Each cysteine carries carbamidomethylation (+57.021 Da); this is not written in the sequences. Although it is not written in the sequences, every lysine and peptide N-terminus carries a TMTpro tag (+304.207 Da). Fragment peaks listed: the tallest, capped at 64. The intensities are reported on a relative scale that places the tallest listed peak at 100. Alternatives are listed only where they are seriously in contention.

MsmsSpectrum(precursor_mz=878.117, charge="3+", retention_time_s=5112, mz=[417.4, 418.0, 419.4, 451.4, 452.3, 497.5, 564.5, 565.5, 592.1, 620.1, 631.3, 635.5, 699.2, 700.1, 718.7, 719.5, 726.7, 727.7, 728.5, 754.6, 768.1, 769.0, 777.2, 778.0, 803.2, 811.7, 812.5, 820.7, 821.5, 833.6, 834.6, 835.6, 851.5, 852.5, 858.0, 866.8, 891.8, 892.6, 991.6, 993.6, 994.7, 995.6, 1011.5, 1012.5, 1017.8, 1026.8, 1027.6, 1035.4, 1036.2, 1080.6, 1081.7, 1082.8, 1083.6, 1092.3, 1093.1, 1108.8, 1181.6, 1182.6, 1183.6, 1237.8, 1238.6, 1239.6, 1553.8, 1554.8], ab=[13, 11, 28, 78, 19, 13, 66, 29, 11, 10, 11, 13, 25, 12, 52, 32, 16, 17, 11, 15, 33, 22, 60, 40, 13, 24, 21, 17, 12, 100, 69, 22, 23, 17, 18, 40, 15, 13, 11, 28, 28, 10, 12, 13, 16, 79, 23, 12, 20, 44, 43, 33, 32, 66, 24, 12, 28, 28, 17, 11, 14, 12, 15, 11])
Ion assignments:
y(1) 451.4
y(2) 564.5
y(3) 635.5
y(5) 833.6
y(6) 993.6
y(6)^2+ 497.5
y(7) 1080.6
y(12)^2+ 726.7
y(14)^2+ 811.7
b(1) 419.4
b(3) 631.3
b(5) 851.5
b(6) 1011.5
b(8) 1181.6
b(9) 1238.6
b(11)^2+ 699.2
b(12)^2+ 727.7
b(13)^2+ 777.2
b(14)^2+ 820.7
b(12)-H2O^2+ 718.7
b(13)-H2O^2+ 768.1
y(1) M+1 452.3
y(2) M+1 565.5
y(5) M+1 834.6
b(9) M+1 1239.6
Match: NPDGYCGLGGTGVSCPTAIK, probability 0.99
Modifications: only the fixed ones | Theoretical neutral mass: 2631.3282 Da | Explained intensity: 49% | Cleavages seen: 14 of 19 | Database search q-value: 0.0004 | Protein: Mitochondrial peptide methionine sulfoxide reductase (Msra, Q923M1) | Protein positions: 213-232 | Observed mass: 2631.329 Da

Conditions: The material is from Rattus norvegicus. Trypsin digestion, TMTpro 16-plex labelling, high pH reversed-phase fractionation (20 fractions), optional TiO2/FeNTA phosphopeptide enrichment, nano-LC-MS/MS on Orbitrap Fusion Lumos. Sample details: material: neurointermediate lobe of pituitary; strain: Sprague Dawley; fraction: 10. Protease: trypsin. Which instrument and fragmentation? Orbitrap Fusion Lumos and CID. Low-resolution MS/MS; allow 0.5 m/z on fragment masses.